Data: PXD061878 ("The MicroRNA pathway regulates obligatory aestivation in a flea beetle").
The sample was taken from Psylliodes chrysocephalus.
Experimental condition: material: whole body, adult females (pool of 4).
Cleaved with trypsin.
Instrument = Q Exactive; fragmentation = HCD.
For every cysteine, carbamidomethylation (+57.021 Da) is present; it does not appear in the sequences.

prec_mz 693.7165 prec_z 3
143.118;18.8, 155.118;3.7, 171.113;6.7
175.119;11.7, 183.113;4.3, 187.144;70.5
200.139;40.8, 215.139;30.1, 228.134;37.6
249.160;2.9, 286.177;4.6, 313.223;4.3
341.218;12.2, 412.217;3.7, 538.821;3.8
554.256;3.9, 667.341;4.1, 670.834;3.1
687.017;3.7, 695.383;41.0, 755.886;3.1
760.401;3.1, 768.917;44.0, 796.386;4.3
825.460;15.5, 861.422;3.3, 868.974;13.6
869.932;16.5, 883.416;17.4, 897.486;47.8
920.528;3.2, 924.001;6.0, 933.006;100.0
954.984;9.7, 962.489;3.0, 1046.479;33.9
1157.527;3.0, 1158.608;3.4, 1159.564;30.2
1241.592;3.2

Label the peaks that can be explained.
175.119: y1 +R, 920.528: y8, 538.821: y9(2+) +R, 695.383: y12(2+) +PSE, 768.917: y13(2+) +F, 825.460: y14(2+) +I, 868.974: y15(2+) +S, 897.486: y16(2+) +G, 933.006: y17(2+) +A, 215.139: b2 +TL, 286.177: b3 +A, 760.401: y13-NH3(2+), 924.001: y17-H2O(2+), 412.217: b5-H2O, 187.144: a2

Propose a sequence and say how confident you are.
TLAGSIFPSERPGHVLLER, 99%